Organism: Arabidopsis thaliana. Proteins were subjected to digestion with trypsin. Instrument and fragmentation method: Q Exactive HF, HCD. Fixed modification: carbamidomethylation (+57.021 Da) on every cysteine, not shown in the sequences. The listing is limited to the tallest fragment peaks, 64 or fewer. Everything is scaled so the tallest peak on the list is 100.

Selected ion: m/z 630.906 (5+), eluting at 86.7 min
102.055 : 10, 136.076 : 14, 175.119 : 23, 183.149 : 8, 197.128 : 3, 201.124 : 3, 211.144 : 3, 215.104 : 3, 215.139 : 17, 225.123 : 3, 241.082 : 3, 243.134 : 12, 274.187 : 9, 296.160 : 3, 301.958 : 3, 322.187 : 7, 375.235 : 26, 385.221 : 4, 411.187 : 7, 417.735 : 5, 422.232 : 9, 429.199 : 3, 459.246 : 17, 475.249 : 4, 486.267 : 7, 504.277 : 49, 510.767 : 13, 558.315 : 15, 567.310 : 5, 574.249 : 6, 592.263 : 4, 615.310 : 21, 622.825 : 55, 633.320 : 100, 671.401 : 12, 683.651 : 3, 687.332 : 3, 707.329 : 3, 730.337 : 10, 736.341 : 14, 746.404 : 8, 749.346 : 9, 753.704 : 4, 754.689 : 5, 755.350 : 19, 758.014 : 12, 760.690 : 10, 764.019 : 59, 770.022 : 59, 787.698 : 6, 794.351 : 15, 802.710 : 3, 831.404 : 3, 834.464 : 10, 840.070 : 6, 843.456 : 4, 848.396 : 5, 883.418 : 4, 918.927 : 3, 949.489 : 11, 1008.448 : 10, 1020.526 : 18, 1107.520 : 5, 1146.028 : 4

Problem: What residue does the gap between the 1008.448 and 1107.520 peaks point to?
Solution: Observed 99.072, residue mass 99.068, matched to valine (V).

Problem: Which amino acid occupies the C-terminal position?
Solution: Arginine, i.e. R.

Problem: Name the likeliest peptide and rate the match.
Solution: RLDMDYVDVLYCHRPDASTPIEETVR - high, 99%

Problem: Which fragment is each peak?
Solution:
102.055: E immonium
136.076: Y immonium
175.119: y1
183.149: internal-PI-CO
201.124: internal-TV
211.144: internal-PI
215.104: internal-VD
215.139: internal-IE-CO
225.123: internal-IE-H2O
243.134: internal-IE
274.187: y2
375.235: y3
385.221: b3
422.232: y7++
486.267: y4-H2O
504.277: y4
615.310: y5-H2O
633.320: y5
683.651: b16+++
707.329: b17+++
736.341: b18+++
746.404: y6
770.022: b19+++
794.351: b6
840.070: b21+++
843.456: y7
918.927: b14++
1008.448: b8
1107.520: b9

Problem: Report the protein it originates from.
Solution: Probable voltage-gated potassium channel subunit beta (KAB1, O23016), residues 110 to 135.

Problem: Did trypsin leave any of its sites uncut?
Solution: Yes: after R1 (1 in all).